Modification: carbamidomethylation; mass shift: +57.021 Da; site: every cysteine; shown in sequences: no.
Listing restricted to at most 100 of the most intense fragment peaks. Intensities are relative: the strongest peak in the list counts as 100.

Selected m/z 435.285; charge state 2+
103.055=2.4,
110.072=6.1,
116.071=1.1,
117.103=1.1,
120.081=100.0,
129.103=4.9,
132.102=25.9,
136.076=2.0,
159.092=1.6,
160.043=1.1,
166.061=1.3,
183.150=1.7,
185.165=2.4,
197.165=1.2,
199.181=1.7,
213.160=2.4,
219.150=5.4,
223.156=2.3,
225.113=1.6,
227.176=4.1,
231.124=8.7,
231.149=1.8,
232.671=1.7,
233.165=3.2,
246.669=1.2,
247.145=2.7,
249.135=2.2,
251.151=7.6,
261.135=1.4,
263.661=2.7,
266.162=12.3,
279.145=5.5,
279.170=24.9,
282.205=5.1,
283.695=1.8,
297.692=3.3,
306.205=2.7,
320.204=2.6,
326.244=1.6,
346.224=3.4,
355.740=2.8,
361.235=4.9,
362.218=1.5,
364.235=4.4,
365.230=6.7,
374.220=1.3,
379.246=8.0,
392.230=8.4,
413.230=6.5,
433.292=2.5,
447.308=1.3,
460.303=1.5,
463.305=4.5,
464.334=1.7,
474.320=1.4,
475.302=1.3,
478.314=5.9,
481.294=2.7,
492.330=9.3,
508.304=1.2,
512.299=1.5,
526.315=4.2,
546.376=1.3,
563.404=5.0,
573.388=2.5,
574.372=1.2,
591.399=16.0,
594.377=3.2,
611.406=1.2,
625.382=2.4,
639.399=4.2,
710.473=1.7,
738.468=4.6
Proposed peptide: KHLLVFL
How sure: almost certain, 99%
Modifications: none
Molecular formula: C44H72N10O8
Share of listed intensity explained: 69%
Bonds covered: 5 of 6
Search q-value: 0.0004
Neutral mass: 868.555 Da
Stretches of unproven order: K1-H2
Explained peaks: immonium H at 110.072, immonium F at 120.081, y1 at 132.102, internal LV-CO at 185.165, internal LL-CO at 199.181, internal LV at 213.160, internal VF-CO at 219.150, internal HL-CO at 223.156, internal LL at 227.176, b4^2 at 246.669, internal VF at 247.145, b2-NH3 at 249.135, internal HL at 251.151, b2 at 266.162, y2 at 279.170, internal LLV at 326.244, b3-H2O at 361.235, b3-NH3 at 362.218, internal HLL at 364.235, b3 at 379.246, internal HLLV at 463.305, a4 at 464.334, b4-H2O at 474.320, b4-NH3 at 475.302, b4 at 492.330, a5 at 563.404, b5-H2O at 573.388, b5-NH3 at 574.372, b5 at 591.399, a6 at 710.473, b6 at 738.468

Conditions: Sample from Macrostomum lignano. Sample conditions: strain: DV1; material: tail tissue; extract: deglycosylated. Protein cleavage by Lys-N. Peptides were fragmented with HCD and the spectra were recorded on Q Exactive.